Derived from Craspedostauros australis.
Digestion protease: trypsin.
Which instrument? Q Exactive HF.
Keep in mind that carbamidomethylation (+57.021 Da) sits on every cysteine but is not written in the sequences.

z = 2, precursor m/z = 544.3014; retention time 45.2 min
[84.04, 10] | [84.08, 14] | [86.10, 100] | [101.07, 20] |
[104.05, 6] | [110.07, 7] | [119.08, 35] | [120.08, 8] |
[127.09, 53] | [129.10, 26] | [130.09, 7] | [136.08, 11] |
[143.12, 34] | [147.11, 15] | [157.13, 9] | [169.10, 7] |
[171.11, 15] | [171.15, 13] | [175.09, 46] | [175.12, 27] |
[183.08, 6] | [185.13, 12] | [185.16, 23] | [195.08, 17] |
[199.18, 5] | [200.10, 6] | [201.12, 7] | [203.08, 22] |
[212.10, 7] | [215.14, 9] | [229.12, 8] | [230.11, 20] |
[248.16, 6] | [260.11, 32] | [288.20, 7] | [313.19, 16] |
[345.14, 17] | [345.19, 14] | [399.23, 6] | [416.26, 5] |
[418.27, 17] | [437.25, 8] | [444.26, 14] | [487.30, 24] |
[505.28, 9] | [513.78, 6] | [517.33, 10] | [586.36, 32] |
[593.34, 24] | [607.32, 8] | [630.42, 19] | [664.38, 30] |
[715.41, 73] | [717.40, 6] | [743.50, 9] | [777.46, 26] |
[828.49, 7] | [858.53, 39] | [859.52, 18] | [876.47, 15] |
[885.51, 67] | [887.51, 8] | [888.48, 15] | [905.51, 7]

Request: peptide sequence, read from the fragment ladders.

A neutral mass of 1086.588 Da follows from the precursor at m/z 544.3014 with charge 2+.

With water plus a proton (19.018) as the starting point, the y ladder from the C-terminus reads:
y1 175.12: +156.10 = R
y2 288.20: +113.08 = L/I
y3 416.26: +128.06 = Q
y4 487.30: +71.04 = A
y5 586.36: +99.06 = V
y6 715.41: +129.05 = E
y7 828.49: +113.08 = L/I
y8 885.51: +57.02 = G
Gap between the last y ion and the whole peptide (MH+): 202.09 = possibly A + M, or T + T (order not shown)

b series read N-terminus first; origin at a proton (1.007):
b2 203.08: +202.07 = possibly A + M, or D + S (order not shown)
b3 260.11: +57.03 = G

Reading, N- to C-terminus: (202.07 Da)GLEVAQLR (unresolved stretches are given as masses). Leu and Ile weigh the same, so both are written L.

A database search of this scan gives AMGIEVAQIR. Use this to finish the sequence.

The gap of 202.07 is AM, calculated 202.078.
Whole peptide: calculated 1086.586 Da, measured 1086.588.

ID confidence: 99%
Peak identities:
86.10: imm. L/I
715.41: y6
885.51: y8
175.09: a2
260.11: b3
586.36: y5
175.12: y1
487.30: y4
203.08: b2
101.07: imm. Q
313.19: int AQI
84.04: imm. E-18
288.20: y2
828.49: y7
104.05: imm. M
399.23: y3-17
416.26: y3